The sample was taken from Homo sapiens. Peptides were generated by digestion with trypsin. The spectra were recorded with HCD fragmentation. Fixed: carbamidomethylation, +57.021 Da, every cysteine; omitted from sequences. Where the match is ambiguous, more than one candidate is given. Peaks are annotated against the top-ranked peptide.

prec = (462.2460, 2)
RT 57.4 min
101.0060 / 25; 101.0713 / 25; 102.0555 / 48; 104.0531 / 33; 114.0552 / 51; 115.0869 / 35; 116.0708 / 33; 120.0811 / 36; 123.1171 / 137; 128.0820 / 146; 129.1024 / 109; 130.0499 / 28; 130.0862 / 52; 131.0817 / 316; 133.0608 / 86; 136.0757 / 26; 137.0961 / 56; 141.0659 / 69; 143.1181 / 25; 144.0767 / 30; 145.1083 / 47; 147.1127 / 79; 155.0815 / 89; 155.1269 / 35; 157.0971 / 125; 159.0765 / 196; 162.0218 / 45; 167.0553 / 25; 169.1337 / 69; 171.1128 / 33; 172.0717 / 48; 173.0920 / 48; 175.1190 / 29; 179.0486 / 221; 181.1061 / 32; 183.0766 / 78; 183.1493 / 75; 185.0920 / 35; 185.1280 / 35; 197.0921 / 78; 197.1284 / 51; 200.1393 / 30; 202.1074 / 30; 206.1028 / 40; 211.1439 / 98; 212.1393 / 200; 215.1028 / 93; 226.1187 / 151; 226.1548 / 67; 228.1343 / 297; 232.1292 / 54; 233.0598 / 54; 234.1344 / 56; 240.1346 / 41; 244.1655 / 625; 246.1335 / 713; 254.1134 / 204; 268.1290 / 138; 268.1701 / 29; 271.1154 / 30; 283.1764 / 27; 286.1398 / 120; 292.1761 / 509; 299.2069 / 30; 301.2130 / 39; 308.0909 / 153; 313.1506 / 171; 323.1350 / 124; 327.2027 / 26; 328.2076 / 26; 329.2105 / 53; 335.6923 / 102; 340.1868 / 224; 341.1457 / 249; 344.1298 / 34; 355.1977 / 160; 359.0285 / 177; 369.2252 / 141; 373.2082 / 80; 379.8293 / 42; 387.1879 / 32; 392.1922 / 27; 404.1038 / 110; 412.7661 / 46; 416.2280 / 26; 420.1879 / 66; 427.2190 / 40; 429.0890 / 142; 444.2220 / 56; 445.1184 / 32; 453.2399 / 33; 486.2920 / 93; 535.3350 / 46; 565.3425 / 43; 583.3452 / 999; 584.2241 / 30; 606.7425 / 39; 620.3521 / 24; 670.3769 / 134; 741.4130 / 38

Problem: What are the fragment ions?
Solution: imm(Q) = 101.0713; imm(E) = 102.0555; y1-H2O = 129.1024; y1-NH3 = 130.0862; y1 = 147.1127; a2 = 155.0815; b2 = 183.0766; a3 = 226.1187; y2-H2O = 226.1548; y2 = 244.1655; b3 = 254.1134; y5²⁺ = 292.1761; a4 = 313.1506; b4-H2O = 323.1350; y6²⁺ = 335.6923; internal-PLE = 340.1868; b4 = 341.1457; y3-H2O = 355.1977; y3 = 373.2082; b5-H2O = 420.1879; internal-SPLE = 427.2190; p-H2O²⁺ = 453.2399; y4 = 486.2920; y5 = 583.3452; y6 = 670.3769; y7 = 741.4130

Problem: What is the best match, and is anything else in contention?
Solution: [Gln->pyro-Glu]-QAASPLEPK [99%]

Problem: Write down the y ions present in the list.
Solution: y1, y2, y3, y4, y5, y6 and y7.

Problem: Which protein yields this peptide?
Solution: Nuclear mitotic apparatus protein 1 (NUMA1, Q14980), residues 268 to 276.

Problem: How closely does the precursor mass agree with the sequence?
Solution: The m/z should be 462.2453 in theory, so the error is +1.6 ppm.